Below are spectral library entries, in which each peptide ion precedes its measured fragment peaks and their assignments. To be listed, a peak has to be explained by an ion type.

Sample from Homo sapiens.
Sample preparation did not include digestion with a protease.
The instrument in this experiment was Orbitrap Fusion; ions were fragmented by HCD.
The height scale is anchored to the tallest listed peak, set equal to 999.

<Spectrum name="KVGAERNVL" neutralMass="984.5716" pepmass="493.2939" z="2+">
<m_z>84.080 86.096 101.107 112.086 132.102 228.170 414.210 427.745 484.288 484.779 501.314 630.359 701.393 758.415 837.449 857.483</m_z>
<i>999 153 74 37 40 28 31 65 50 80 56 30 43 993 25 592</i>
<assignment>"K-17 immonium" "L/I immonium" "a1" "R-17 immonium" "y1" "b2" "internal GAER" "b8^2+" "parent-18^2+" "parent-17^2+" "y4" "y5" "y6" "y7" "b8-17" "y8"</assignment>
</Spectrum>
Conf.: 99%

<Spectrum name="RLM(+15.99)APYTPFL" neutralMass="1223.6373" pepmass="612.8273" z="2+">
<m_z>86.096 120.081 132.102 136.076 217.134 242.198 245.129 253.166 279.171 293.163 376.224 416.214 417.228 424.268 425.219 460.271 464.740 473.745 477.272 488.266 547.280 603.822 684.386 720.387 737.386 748.382 785.431 821.435 831.419 849.430 1093.551</m_z>
<i>61 82 32 23 220 17 157 16 92 13 526 34 26 19 36 45 84 59 40 134 114 187 29 31 20 120 96 97 165 999 79</i>
<assignment>"L/I immonium" "F immonium" "y1" "Y immonium" "internal PF-28" "a2" "internal PF" "b2-17" "y2" "b5^2+" "y3" "b7-18^2+" "b3" "b4-64" "b7^2+" "a4" "b8-18^2+" "b8^2+" "y4" "b4" "b9^2+" "parent-18^2+" "b6-64" "a6" "y6" "b6" "b7-64" "a7" "b7-18" "b7" "b9"</assignment>
</Spectrum>
Conf.: 99%